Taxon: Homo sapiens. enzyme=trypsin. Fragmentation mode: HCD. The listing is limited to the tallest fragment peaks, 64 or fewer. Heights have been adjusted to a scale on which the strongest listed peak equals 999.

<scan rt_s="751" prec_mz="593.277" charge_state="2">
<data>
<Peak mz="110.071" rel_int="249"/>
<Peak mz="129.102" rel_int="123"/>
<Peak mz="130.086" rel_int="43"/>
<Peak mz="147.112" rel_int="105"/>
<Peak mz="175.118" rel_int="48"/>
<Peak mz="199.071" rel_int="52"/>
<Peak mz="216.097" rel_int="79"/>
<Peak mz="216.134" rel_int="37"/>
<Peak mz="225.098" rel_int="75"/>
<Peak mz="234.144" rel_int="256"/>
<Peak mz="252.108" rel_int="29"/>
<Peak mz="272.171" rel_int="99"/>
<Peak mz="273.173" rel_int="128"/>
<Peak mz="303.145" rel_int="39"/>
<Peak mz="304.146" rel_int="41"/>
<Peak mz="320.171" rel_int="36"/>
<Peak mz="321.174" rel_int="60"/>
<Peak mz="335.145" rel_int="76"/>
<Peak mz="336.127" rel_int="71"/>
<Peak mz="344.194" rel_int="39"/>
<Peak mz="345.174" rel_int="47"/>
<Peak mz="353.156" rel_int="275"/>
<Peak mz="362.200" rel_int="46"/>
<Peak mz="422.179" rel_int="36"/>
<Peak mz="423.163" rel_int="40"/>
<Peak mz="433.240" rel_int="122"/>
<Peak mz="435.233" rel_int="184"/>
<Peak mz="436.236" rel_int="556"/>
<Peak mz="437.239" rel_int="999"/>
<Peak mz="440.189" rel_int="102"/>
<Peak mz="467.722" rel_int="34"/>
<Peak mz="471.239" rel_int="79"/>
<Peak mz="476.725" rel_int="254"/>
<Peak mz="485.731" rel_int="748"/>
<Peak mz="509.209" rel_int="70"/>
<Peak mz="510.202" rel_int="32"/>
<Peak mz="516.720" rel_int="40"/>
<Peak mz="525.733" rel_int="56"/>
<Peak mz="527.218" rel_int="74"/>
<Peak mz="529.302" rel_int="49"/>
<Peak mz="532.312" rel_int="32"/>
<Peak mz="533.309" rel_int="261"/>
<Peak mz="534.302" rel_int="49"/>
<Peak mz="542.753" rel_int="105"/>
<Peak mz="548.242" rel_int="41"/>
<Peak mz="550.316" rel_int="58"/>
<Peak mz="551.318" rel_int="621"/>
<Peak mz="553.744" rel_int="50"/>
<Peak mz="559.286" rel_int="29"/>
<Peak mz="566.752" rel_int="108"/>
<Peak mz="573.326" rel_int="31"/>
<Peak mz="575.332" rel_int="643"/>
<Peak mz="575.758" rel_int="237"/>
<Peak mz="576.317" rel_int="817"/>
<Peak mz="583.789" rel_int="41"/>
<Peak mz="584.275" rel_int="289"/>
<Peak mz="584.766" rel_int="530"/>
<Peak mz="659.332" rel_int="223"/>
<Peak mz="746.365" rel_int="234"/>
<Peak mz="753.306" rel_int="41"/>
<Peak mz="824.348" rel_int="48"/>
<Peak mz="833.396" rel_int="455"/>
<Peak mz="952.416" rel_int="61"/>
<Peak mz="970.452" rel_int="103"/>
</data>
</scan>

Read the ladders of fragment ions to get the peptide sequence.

For precursor m/z 593.277 and charge 2+: neutral mass 1184.539 Da.

Starting from water plus a proton (19.018), the y series reads from the C-terminus:
y1 147.112: +128.094 = K
y2 234.144: +87.032 = S
y3 362.200: +128.056 = Q
y4 433.240: +71.040 = A
y6 659.332: +226.092 = possibly E + P (order not shown)
y7 746.365: +87.033 = S
y8 833.396: +87.031 = S
y9 970.452: +137.056 = H
MH+ exceeds the last y ion by 215.09, corresponding to possibly N + T, or Q + S (order not shown)

The b series goes from the N-terminus, and its starting value is a proton (1.007):
b2 216.097: +215.090 = possibly N + T, or Q + S (order not shown)
b3 353.156: +137.059 = H
b4 440.189: +87.033 = S
b5 527.218: +87.029 = S
b7 753.306: +226.088 = possibly E + P (order not shown)
b8 824.348: +71.042 = A
b9 952.416: +128.068 = Q
From: last b ion; to: whole peptide (MH+ - H2O); difference: 215.12 = possibly K + S (order not shown)

These steps get as far as [215.090]HSS[226.088]AQSK, leaving the gaps open.

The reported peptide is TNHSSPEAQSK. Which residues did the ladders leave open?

Gap 215.090 -> TN (215.091)
Gap 226.088 -> PE (226.095)
Whole peptide: calculated 1184.542 Da, measured 1184.539.

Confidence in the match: 0.99
Labelled peaks:
  485.731 y9(2+)
  584.766 precursor-NH3(2+)
  833.396 y8
  584.275 precursor-H2O(2+)
  353.156 b3
  234.144 y2
  476.725 y9-H2O(2+)
  110.071 immonium H
  746.365 y7
  659.332 y6
  129.102 y1-H2O
  433.240 y4
  147.112 y1
  542.753 y10(2+)
  970.452 y9
  440.189 b4
  216.097 b2
  335.145 b3-H2O
  225.098 internal-HS
  527.218 b5
  336.127 b3-NH3
  509.209 b5-H2O
  952.416 b9
  199.071 b2-NH3
  824.348 b8
  345.174 y3-NH3
  362.200 y3
  130.086 y1-NH3
  753.306 b7
  423.163 b4-NH3
  344.194 y3-H2O
  216.134 y2-H2O
  422.179 b4-H2O
  252.108 internal-NH